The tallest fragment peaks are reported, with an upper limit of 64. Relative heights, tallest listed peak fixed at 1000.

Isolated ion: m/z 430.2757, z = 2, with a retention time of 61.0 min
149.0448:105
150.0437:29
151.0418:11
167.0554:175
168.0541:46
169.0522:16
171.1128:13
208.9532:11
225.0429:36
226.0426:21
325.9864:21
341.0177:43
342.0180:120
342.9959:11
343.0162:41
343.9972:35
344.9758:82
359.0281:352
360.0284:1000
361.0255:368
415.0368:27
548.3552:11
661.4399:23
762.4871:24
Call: PTLLLFR
Match confidence: fair
Other possibilities: none in contention
Ion assignments: {"y4": 548.3552, "y5": 661.4399, "y6": 762.4871, "a2": 171.1128}

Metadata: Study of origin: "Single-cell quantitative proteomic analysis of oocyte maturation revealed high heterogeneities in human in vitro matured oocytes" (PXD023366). Taxon: Homo sapiens. Cleaved with trypsin. The instrument was Q Exactive HF, and the fragmentation method was HCD.